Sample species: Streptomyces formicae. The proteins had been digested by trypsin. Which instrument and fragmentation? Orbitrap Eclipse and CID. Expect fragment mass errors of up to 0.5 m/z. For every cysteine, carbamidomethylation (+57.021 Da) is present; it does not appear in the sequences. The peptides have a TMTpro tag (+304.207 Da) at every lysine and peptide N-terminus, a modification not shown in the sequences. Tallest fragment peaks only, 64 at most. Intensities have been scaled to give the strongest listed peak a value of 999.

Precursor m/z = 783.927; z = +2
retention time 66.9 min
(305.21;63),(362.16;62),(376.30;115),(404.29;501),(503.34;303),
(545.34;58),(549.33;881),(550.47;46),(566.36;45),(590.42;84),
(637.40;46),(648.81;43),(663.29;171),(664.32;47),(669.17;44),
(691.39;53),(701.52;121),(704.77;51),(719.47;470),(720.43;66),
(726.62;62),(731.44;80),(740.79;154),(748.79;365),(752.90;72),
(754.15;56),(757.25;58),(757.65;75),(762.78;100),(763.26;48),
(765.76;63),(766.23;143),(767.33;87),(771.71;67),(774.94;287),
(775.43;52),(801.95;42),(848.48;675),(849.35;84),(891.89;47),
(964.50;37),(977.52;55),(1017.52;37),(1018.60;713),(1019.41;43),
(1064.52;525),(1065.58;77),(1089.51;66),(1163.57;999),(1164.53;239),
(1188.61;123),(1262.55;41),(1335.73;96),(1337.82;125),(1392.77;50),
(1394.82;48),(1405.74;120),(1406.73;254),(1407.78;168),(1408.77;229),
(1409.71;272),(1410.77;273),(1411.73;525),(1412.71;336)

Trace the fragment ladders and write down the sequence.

From precursor m/z 783.927 and charge 2+, the neutral mass comes to 1565.839 Da.

y series, read from the C-terminus, starting from water plus a proton (19.018):
y ion 549.33: +530.31 = a stretch that the mass alone does not identify
y ion 848.48: +299.15 = a gap that fits L/I + W (order open)
y ion 977.52: +129.04 = E
y ion 1064.52: +87.00 = S
y ion 1163.57: +99.05 = V
Difference between MH+ and the last y ion: 403.28 = V with the terminal +304.21

b ladder from the N-terminus, baseline proton = 1.007:
b1 404.29: +403.28 = V with the terminal +304.21
b2 503.34: +99.05 = V
b3 590.42: +87.08 = S
b4 719.47: +129.05 = E
b ion 1018.60: +299.13 = a gap that fits L/I + W (order open)
b ion 1089.51: +70.91 = A
b ion 1188.61: +99.10 = V
b ion 1335.73: +147.12 = F
b ion 1392.77: +57.04 = G
Going from the last b ion to the whole peptide (MH+ minus water): 156.07 = R

What the steps support is VVSE[299.13]AVFGR; they leave the rest open.

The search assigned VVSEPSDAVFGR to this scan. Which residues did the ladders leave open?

299.13 Da is PSD, whose residues add up to 299.112.
Peptide mass: 1565.837 Da (calculated).

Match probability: 0.99
Fragment matches: [(549.33, "y5+"), (848.48, "y8+"), (977.52, "y9+"), (1064.52, "y10+"), (1163.57, "y11+"), (404.29, "b1+"), (503.34, "b2+"), (590.42, "b3+"), (719.47, "b4+"), (1018.60, "b7+"), (1089.51, "b8+"), (1188.61, "b9+"), (1335.73, "b10+"), (1392.77, "b11+"), (362.16, "y3-NH3+"), (701.52, "b4-H2O+"), (376.30, "a1+"), (691.39, "a4+"), (774.94, "precursor-H2O++"), (550.47, "y5+ M+1"), (720.43, "b4+ M+1"), (849.35, "y8+ M+1"), (1019.41, "b7+ M+1"), (1065.58, "y10+ M+1"), (1164.53, "y11+ M+1")]